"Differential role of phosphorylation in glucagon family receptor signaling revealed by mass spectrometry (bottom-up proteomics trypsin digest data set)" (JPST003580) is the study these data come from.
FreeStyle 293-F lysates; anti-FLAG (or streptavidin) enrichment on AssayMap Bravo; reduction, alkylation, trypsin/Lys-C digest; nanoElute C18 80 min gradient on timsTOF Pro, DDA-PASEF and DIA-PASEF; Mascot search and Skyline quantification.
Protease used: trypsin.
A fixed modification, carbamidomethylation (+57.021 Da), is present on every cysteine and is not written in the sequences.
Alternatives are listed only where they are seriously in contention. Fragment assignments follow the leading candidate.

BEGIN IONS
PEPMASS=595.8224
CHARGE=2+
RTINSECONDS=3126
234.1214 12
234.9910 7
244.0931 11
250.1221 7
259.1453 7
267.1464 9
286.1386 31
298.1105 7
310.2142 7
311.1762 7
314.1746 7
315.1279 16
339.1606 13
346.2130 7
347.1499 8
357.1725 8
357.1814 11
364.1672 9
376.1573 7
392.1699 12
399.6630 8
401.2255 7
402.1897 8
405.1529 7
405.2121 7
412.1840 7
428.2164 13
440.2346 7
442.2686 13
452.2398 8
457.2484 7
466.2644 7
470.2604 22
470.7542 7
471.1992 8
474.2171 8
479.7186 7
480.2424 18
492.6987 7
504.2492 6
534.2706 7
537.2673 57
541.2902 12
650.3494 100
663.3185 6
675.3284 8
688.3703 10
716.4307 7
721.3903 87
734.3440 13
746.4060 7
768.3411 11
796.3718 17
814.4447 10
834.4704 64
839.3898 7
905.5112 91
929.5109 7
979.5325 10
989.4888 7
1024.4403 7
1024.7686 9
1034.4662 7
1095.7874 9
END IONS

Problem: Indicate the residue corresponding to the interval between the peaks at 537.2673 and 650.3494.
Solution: Gap of 113.0821 observed, consistent with residue mass 113.0841 for leucine or isoleucine (L/I).

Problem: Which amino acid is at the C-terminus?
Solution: K (lysine).

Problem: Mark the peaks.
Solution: 480.2424 [y4], 537.2673 [y5], 650.3494 [y6], 721.3903 [y7], 834.4704 [y8], 905.5112 [y9], 286.1386 [b3], 357.1725 [b4], 470.2604 [b5], 541.2902 [b6], 405.2121 [y3-18], 339.1606 [b4-18], 442.2686 [a5], 244.0931 [internal GGE]

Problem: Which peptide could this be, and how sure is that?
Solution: GDIALAIGGEFK, confident, 99%

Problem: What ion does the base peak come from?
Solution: At m/z 650.3494 the ion is y6, which denotes the last 6 residues (IGGEFK), charge 1+.